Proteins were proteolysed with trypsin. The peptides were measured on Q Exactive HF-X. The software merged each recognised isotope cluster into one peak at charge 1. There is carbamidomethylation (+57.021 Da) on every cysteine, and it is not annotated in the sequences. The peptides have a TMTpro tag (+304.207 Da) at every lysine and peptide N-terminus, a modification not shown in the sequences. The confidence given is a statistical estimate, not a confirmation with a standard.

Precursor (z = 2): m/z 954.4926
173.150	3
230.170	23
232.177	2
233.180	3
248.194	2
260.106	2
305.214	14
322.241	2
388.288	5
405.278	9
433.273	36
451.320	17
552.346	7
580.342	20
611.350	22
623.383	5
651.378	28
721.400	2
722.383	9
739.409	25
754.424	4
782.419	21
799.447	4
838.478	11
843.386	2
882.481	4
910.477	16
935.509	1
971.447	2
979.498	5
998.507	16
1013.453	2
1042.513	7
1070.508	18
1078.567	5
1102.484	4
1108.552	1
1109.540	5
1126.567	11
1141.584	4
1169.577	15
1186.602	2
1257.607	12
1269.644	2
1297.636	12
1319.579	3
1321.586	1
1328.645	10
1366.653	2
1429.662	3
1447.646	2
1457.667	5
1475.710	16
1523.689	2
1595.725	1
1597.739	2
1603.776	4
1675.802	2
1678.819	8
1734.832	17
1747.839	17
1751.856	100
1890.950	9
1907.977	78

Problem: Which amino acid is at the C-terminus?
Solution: K = lysine.

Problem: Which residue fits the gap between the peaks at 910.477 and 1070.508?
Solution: The difference is 160.031, which corresponds to cysteine (C) with carbamidomethylation, residue mass 160.031.

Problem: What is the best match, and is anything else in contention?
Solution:
1) QFAMQCVQCK 99%

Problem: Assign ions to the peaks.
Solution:
ion	m/z
parent+	1907.977
b1+	433.273
b3+	651.378
y3+	739.409
y2+	611.350
b4+	782.419
b2+	580.342
b6+	1070.508
y1+	451.320
y5+	998.507
b5+	910.477
y9+	1475.710
b7+	1169.577
tag ion	305.214
y7+	1257.607
b8+	1297.636
y6+	1126.567
y4+	838.478
y8+	1328.645
a1+	405.278
y3-NH3+	722.383
a2+	552.346
a6+	1042.513
y6-NH3+	1109.540
a3+	623.383
b9+	1457.667
a4+	754.424
a5+	882.481
a7+	1141.584
a9+	1429.662
y3-H2O+	721.400
int(MQ)	260.106
a8+	1269.644

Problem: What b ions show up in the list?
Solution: b1, b2, b3, b4, b5, b6, b7, b8 and b9.

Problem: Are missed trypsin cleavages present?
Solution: None present.

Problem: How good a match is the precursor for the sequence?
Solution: The calculated value is m/z 954.4929, and the resulting error is -0.3 ppm.